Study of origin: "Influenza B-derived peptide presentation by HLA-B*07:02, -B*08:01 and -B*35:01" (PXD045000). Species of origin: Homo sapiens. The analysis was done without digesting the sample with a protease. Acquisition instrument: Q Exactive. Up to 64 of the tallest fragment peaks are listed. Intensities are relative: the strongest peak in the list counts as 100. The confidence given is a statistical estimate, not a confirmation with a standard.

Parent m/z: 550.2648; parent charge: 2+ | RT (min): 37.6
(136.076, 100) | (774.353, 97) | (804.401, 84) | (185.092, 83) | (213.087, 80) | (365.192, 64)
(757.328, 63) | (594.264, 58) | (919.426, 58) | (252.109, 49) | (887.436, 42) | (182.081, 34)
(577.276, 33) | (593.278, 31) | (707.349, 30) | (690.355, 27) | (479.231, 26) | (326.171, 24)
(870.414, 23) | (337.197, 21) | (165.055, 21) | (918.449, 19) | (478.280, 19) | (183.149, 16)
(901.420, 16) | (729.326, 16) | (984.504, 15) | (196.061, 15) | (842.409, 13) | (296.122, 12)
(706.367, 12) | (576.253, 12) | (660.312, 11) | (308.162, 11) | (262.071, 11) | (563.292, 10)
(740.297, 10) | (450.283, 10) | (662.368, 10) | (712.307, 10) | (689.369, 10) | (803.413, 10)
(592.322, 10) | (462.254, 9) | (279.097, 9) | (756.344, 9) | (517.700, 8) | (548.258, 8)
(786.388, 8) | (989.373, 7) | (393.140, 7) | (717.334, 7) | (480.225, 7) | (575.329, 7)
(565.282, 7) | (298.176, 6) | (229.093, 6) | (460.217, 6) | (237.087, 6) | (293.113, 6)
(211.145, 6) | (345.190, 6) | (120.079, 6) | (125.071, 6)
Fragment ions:
m/z 136.076: imm Y
m/z 774.353: y7
m/z 804.401: b8
m/z 185.092: a2
m/z 213.087: b2
m/z 365.192: internal HIN
m/z 757.328: y7-NH3
m/z 252.109: internal GGH
m/z 887.436: y8
m/z 182.081: y1
m/z 577.276: b6
m/z 690.355: b7
m/z 326.171: b3
m/z 870.414: y8-NH3
m/z 918.449: b9
m/z 183.149: internal PI-CO
m/z 901.420: b9-NH3
m/z 296.122: y2
m/z 660.312: y5
m/z 308.162: b3-H2O
m/z 279.097: y2-NH3
m/z 786.388: b8-H2O
m/z 393.140: y3-NH3
m/z 717.334: y6
m/z 575.329: internal PIGGHI
m/z 298.176: a3
m/z 229.093: internal NN
m/z 211.145: internal PI
Possible peptides:
1. DPIGGHINNY | secure, 99%
Modified residues: none
Calculated monoisotopic mass: 1098.5094 Da
Share of listed intensity explained: 64%
Cleavages seen: 8 of 9
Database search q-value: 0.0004
Protein's organism: Homo sapiens
Observed mass: 1098.515 Da